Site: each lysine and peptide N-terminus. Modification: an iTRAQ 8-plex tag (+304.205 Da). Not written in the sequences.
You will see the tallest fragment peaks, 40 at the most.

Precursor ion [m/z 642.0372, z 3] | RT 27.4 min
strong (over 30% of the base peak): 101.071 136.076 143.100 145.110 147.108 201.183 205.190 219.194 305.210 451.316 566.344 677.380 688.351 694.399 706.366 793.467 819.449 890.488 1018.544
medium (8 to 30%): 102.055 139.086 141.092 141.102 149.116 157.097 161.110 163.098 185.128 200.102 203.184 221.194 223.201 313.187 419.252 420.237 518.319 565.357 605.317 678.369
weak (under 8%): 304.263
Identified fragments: [(101.07, "Q immonium"), (305.21, "tag ion"), (313.19, "int. LAQ"), (420.24, "b(1)"), (451.32, "y(1)"), (566.34, "y(2)"), (605.32, "b(3)"), (677.38, "y(3)-NH3"), (678.37, "a(4)"), (688.35, "b(4)-H2O"), (694.40, "y(3)"), (706.37, "b(4)"), (793.47, "y(4)"), (819.45, "b(5)"), (890.49, "b(6)"), (1018.54, "b(7)")]
Assignment: DNATLAQLVQDK (99%)
PTMs: only the fixed ones
Precursor mass error: +0.6 ppm
Intensity explained: 46%
Bond coverage: 10 of 11
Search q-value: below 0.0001
Measured neutral mass: 1923.090 Da
Order taken from the database: N2-A3

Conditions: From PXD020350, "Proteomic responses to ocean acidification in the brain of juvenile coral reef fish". Organism(s): Acanthochromis polyacanthus. Sample details: material: whole brain; time: juvenile, 5 weeks old; extract: protein, tryptic peptides, SCX fractionated; mixed channels: control and elevated CO2 (short-term, long-term, inter-generational) for sensitive and tolerant parental phenotypes. The protein sample was treated with trypsin for digestion. Instrument of acquisition: Q Exactive HF.